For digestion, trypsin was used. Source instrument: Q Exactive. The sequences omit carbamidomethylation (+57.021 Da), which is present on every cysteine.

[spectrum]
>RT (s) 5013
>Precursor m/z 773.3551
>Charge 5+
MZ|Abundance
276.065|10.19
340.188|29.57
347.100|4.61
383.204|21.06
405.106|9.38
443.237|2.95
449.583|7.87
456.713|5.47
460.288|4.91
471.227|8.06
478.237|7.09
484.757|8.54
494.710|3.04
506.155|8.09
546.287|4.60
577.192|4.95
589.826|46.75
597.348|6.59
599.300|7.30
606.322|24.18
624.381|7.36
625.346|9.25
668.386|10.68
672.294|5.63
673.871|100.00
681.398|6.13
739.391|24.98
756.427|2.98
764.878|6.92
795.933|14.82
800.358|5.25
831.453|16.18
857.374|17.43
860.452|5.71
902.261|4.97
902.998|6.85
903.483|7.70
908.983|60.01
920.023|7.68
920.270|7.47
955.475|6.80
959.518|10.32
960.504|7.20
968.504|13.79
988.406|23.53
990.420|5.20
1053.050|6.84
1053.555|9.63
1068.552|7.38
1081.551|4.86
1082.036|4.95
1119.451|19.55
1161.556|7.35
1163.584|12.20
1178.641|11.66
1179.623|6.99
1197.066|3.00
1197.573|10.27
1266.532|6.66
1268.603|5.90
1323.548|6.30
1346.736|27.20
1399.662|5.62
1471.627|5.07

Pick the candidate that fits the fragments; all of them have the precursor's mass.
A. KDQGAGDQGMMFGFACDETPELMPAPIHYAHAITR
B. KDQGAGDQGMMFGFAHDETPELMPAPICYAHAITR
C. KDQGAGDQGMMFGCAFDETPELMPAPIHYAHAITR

A
b and y ions matched in the spectrum: 29 for A, 14 for B and 27 for C.

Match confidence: 0.99
Peak identities: 276.065 = int(CD), 340.188 = int(PEL), 347.100 = int(ACD), 405.106 = int(CDE), 449.583 = y12^3, 460.288 = y4, 471.227 = int(PELM), 484.757 = y8^2, 494.710 = b10^2, 506.155 = int(CDET), 589.826 = y10^2, 597.348 = y5, 606.322 = y16^3, 625.346 = y11^2, 668.386 = y6, 672.294 = b7, 673.871 = y12^2, 739.391 = y13^2, 795.933 = y14^2, 800.358 = b8, 831.453 = y7, 857.374 = b9, 860.452 = y15^2, 908.983 = y16^2, 959.518 = y17^2, 968.504 = y8, 988.406 = b10, 1081.551 = y19^2, 1119.451 = b11, 1161.556 = y20^2, 1178.641 = y10, 1197.066 = y21^2, 1266.532 = b12, 1323.548 = b13, 1346.736 = y12